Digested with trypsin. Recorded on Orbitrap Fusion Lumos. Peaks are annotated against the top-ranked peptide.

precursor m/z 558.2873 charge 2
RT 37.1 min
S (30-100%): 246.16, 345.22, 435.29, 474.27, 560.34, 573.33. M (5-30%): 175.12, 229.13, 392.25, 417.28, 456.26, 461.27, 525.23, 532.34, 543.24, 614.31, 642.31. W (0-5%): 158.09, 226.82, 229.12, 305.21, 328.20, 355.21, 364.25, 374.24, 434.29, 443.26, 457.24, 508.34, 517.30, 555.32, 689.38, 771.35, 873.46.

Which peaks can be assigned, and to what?
158.09 (y1-NH3); 175.12 (y1); 229.12 (int(VE)); 229.13 (y2-NH3); 246.16 (y2); 305.21 (intact tag); 328.20 (y3-NH3); 345.22 (y3); 364.25 (a1); 392.25 (b1); 456.26 (y4-H2O); 457.24 (y4-NH3); 474.27 (y4); 525.23 (b2-H2O); 543.24 (b2); 555.32 (y5-H2O); 573.33 (y5); 614.31 (a3); 642.31 (b3); 771.35 (b4)

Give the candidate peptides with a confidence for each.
{"[TMTpro]-SC[Trioxidation]VEVAR": "90%"}

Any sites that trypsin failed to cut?
Missed cleavages: none.

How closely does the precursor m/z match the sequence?
Theoretical m/z 558.2879; mass error -1.1 ppm.

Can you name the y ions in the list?
y1, y2, y3, y4 and y5.

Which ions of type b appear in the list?
b1, b2, b3 and b4.